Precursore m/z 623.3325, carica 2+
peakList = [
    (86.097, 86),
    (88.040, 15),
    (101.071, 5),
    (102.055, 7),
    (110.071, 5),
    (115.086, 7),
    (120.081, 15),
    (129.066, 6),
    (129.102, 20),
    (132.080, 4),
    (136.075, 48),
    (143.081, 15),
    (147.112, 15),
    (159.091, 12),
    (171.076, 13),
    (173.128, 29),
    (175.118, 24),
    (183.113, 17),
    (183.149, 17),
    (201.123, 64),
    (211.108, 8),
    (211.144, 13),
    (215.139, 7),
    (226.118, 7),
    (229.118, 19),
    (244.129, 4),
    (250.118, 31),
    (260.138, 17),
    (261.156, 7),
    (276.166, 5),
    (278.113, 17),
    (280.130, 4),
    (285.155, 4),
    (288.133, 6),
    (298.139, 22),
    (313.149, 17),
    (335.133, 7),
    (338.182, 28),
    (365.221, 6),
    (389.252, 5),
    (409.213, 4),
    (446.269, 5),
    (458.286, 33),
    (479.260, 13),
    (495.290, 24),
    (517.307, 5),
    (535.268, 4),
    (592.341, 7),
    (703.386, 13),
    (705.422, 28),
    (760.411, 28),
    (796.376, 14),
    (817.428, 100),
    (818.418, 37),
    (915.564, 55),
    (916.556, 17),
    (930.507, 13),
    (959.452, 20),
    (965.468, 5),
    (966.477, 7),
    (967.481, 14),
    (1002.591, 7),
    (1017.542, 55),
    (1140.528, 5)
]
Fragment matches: 175.118 y1 +R | 276.166 y2 +T | 389.252 y3 +L | 517.307 y4 +Q | 703.386 y5 +W | 760.411 y6 +G | 817.428 y7 +G | 409.213 y7^2 | 930.507 y8 +L | 1017.542 y9 +S | 229.118 b2 +EV | 211.108 b2-H2O | 298.139 b3-H2O | 102.055 a1 | 201.123 a2 | 215.139 LT internal | 86.097 Imm-L/I | 101.071 Imm-Q | 159.091 Imm-W
Peptide matches:
* EVSLGGWQLTR, 0.99
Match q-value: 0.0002 | Protein match: Lamin Dm0 (NEZAVI_LOCUS4859, A0A9P0ECP2)

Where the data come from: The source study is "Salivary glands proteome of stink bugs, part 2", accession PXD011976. Sample source (organism): Nezara viridula. Salivary glands from four mature females dissected, crushed and sonicated in extraction buffer; reduced, alkylated, cleaned up with a 2D Clean-Up Kit, digested in solution with trypsin; LC-MS/MS on Q Exactive Plus, positive ion mode. The sample: material: salivary glands; sex and stage: mature female; extract: soluble protein extract, trypsin digest. Protease used: trypsin. The data come from Q Exactive Plus.